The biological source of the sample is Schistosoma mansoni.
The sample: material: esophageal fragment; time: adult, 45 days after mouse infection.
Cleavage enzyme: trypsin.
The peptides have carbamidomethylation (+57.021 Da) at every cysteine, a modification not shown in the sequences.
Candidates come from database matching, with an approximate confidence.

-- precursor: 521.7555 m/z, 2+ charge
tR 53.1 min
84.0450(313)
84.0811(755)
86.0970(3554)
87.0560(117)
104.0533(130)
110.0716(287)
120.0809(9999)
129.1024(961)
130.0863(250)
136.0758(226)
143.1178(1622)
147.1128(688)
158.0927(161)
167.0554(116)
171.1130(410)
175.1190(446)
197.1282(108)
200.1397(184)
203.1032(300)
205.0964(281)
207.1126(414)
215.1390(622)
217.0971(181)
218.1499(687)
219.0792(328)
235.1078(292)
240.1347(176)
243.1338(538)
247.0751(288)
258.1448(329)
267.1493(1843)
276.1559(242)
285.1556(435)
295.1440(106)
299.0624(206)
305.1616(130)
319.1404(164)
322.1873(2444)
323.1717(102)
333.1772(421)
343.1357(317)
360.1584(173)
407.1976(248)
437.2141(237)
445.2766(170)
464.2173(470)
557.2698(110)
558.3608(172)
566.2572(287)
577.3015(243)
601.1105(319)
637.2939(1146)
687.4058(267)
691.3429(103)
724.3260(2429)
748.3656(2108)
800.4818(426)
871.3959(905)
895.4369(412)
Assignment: FFGNLMDAK
Posterior probability: 0.99
Chemical formula: C48H71N11O13S | Precursor error: +1.0 ppm | Bonds covered: 8 of 8 | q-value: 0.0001 | Source protein: phosphoglucomutase (alpha-D-glucose-1,6-bisphosphate-dependent) (A0A5K4FE41) | Protein's organism: Schistosoma mansoni | Measured neutral mass: 1041.496 Da
Peaks accounted for: immonium K-NH3 = 84.0811, immonium L/I = 86.0970, immonium N = 87.0560, immonium M = 104.0533, immonium F = 120.0809, y1-H2O = 129.1024, y1-NH3 = 130.0863, y1 = 147.1128, y2-H2O = 200.1397, FG internal = 205.0964, y2 = 218.1499, MD-CO internal = 219.0792, MD internal = 247.0751, a2 = 267.1493, GNL internal = 285.1556, b2 = 295.1440, FGN internal = 319.1404, y3 = 333.1772, LMD internal = 360.1584, y4 = 464.2173, y5 = 577.3015, y6 = 691.3429, y7 = 748.3656, y8 = 895.4369